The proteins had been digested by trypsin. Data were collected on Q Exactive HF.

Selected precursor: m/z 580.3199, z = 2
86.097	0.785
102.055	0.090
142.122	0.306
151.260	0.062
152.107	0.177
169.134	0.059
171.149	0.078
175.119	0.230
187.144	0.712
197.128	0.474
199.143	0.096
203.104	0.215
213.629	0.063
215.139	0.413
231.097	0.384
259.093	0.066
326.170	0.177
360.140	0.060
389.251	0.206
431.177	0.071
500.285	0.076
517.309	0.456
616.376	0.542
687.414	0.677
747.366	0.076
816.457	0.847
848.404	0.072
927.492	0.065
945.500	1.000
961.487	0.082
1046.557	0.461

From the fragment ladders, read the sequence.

The precursor ion (m/z 580.3199, charge 2+) has a neutral mass of 1158.625 Da.

Take water plus a proton (19.018) as the start and read the y series from the C-terminus:
y1 175.119: +156.101 = R
y3 389.251: +214.132 = tentatively L/I + T, order unknown
y4 517.309: +128.058 = Q
y5 616.376: +99.067 = V
y6 687.414: +71.038 = A
y7 816.457: +129.043 = E
y8 945.500: +129.043 = E
y9 1046.557: +101.057 = T
From the end of the y ladder to the whole peptide (MH+): 113.08 = L/I

What the steps support is LTEEAVQ<214.132>R; they leave the rest open. L is written for L/I.

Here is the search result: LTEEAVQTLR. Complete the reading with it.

Gap 214.132 -> TL (214.132)
Whole peptide: calculated 1158.624 Da, measured 1158.625.

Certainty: 99%
Assignments: 945.500 y8, 816.457 y7, 86.097 Imm-L/I, 187.144 a2, 687.414 y6, 616.376 y5, 197.128 b2-H2O, 1046.557 y9, 517.309 y4, 215.139 b2, 231.097 int TE, 175.119 y1, 203.104 int TE-CO, 389.251 y3, 326.170 b3-H2O, 102.055 Imm-E, 500.285 y4-NH3, 431.177 int TEEA, 259.093 int EE, 927.492 y8-H2O, 360.140 int TEE